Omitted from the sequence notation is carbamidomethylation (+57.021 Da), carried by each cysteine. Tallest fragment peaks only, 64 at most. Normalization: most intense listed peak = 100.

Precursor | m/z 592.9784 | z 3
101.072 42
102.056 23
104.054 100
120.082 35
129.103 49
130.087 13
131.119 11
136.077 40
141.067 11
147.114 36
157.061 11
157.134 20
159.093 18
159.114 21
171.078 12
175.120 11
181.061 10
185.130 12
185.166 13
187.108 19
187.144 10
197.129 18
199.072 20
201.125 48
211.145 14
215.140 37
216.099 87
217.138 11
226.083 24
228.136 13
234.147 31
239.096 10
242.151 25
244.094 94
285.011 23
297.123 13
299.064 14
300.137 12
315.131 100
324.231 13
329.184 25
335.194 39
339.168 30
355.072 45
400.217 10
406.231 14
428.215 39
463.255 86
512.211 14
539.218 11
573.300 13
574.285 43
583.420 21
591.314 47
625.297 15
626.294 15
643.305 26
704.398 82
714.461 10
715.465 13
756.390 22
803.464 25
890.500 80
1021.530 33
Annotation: 147.11 (y1), 234.15 (y2), 335.19 (y3), 406.23 (y4), 463.26 (y5), 591.31 (y6), 704.40 (y7), 803.46 (y8), 890.50 (y9), 1021.53 (y10), 244.09 (b2), 315.13 (b3), 428.22 (b4), 643.31 (b6), 756.39 (b7), 129.10 (y1-H2O), 130.09 (y1-NH3), 159.09 (y3-H2O 2+), 573.30 (y6-H2O), 574.29 (y6-NH3), 226.08 (b2-H2O), 297.12 (b3-H2O), 625.30 (b6-H2O), 216.10 (a2), 157.13 (int(AI-CO)), 159.11 (int(SV-CO)), 185.13 (int(AI)), 187.11 (int(SV)), 201.13 (int(IS)), 242.15 (int(QL)), 329.18 (int(ISQ)), 101.07 (Imm-Q), 102.06 (Imm-E), 104.05 (Imm-M)
Shortlist:
1. NEAISQLMSVIQGATSK [almost certain, 99%]
Modified residues: none
Chemical formula: C74H129N21O27S
Precursor error: +2.6 ppm
Bond coverage: 14 of 16
Precursor neutral mass: 1775.913 Da
Residues whose order the peaks leave open: N1-E2, S5-Q6

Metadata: Protease: trypsin. Mass spectrometer Q Exactive HF, fragmentation HCD.